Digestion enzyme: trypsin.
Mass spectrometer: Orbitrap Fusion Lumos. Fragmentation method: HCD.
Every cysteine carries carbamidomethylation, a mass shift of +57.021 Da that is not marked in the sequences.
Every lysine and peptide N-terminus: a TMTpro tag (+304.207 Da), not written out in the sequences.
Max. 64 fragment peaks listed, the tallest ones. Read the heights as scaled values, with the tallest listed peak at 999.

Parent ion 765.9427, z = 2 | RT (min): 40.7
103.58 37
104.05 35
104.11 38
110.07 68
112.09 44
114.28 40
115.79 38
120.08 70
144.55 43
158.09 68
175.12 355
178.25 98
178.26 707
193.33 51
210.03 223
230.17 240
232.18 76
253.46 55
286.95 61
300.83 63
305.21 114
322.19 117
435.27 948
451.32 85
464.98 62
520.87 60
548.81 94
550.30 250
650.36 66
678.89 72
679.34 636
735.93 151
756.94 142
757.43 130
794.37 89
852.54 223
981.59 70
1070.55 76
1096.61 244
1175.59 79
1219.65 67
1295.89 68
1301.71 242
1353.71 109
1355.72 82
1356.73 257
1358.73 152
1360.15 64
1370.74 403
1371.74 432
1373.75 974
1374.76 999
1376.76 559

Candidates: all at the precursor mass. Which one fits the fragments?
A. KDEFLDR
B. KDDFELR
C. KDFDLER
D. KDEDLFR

Choice D, KDEDLFR. In terms of matched b and y ions, the counts are 7 for A, 5 for B, 5 for C and 11 for D.

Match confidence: 99%
What each peak is: imm R-NH3 at 112.09; imm F at 120.08; y1-NH3 at 158.09; y1 at 175.12; intact tag at 305.21; y2 at 322.19; y3 at 435.27; b4^2 at 548.81; y4 at 550.30; b6^2 at 678.89; y5 at 679.34; parent-H2O^2 at 756.94; parent-NH3^2 at 757.43; y6 at 794.37; b2 at 852.54; b3 at 981.59; b4 at 1096.61